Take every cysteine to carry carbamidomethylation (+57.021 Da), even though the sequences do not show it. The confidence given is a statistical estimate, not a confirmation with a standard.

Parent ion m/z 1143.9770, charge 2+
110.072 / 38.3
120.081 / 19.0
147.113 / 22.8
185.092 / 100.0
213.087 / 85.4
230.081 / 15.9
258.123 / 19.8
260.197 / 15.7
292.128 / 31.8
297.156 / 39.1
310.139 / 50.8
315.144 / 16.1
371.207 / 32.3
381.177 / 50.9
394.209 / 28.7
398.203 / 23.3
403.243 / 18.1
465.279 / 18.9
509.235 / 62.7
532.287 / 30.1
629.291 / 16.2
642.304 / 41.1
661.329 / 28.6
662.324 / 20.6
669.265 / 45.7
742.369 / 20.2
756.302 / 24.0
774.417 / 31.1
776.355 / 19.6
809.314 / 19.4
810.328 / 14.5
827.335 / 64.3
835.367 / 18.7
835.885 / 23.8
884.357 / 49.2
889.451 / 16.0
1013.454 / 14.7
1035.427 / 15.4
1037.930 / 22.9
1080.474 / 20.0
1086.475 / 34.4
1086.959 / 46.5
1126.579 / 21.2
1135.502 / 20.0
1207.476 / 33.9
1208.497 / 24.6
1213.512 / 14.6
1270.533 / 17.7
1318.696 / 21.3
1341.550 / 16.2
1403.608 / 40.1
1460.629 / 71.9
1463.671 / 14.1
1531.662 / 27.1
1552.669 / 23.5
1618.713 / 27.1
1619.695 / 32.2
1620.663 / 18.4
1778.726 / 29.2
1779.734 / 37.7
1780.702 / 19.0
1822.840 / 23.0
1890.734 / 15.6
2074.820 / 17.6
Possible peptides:
1) DPPAQCSAGPVGDDMFHWQAT	confident
Formula: C98H139N27O33S2
Monoisotopic mass: 2285.9470 Da
Precursor mass error: -3.3 ppm
Bond coverage: 12 of 20
Measured neutral mass: 2285.939 Da
Peak assignments:
| m/z | ion |
|---|---|
| 110.07 | Imm-H |
| 120.08 | Imm-F |
| 185.09 | a2+ |
| 213.09 | b2+ |
| 292.13 | b3-H2O+ |
| 297.16 | internal-PAQ |
| 310.14 | b3+ |
| 315.14 | internal-WQ |
| 381.18 | b4+ |
| 394.21 | internal-PPAQ |
| 509.24 | b5+ |
| 642.30 | y5+ |
| 669.27 | b6+ |
| 756.30 | b7+ |
| 827.34 | b8+ |
| 884.36 | b9+ |
| 1035.43 | y8+ |
| 1037.93 | y19++ |
| 1080.47 | b11+ |
| 1086.48 | y20++ |
| 1207.48 | y10+ |
| 1403.61 | y12+ |
| 1460.63 | y13+ |
| 1531.66 | y14+ |
| 1618.71 | y15+ |
| 1778.73 | y16+ |
| 1779.73 | y16+ 13C |

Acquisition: The sample is from Homo sapiens. Sample conditions: material: formalin-fixed paraffin-embedded tumor tissue; clinical group: diffuse large B-cell lymphoma; mixed: patient tumor and super-SILAC cell line standard; extract: tryptic peptides, strong anion exchange fractionation. Precursors were fragmented using HCD.